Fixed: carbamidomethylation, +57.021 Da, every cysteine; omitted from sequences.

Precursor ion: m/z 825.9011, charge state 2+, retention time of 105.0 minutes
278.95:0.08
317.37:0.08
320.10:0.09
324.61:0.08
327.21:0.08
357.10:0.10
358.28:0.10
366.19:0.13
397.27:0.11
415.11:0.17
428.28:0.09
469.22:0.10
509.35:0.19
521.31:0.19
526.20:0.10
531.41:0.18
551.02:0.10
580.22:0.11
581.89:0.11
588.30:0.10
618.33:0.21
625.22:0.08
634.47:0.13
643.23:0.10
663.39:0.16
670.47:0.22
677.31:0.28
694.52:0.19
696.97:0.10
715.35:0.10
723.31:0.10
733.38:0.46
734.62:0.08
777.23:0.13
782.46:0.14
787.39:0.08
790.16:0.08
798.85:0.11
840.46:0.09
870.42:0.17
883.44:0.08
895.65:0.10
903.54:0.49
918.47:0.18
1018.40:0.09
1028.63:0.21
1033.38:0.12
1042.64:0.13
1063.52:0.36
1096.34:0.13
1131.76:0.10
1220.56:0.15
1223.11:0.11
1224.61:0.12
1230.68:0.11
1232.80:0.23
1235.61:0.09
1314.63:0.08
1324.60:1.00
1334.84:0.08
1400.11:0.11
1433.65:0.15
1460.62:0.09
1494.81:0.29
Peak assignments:
m/z 317.37: y3
m/z 531.41: y5
m/z 618.33: y6
m/z 733.38: y7
m/z 903.54: y9
m/z 1063.52: y10
m/z 1324.60: y12
m/z 327.21: b3
m/z 428.28: b4
m/z 588.30: b5
m/z 918.47: b8
m/z 1033.38: b9
m/z 1235.61: b11
m/z 1433.65: b13
m/z 715.35: y7-H2O
m/z 787.39: b7-H2O
First choice: NVITCCGLDSDVVAK (0.99)
Precursor mass error: +7.5 ppm; Share of listed intensity explained: 38%; Precursor neutral mass: 1649.788 Da; Stretches of unproven order: N1-I3, G7-L8, A14-K15

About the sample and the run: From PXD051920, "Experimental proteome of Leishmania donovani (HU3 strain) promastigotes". The sample comes from Leishmania donovani. Conditions of this sample: strain: HU3; material: promastigote cells; time: mid-logarithmic growth phase; medium: RPMI with 10% fetal bovine serum and hemin. Digested with trypsin. Instrument used: LTQ Orbitrap Velos. The fragment scans are low resolution (about ±0.5 m/z).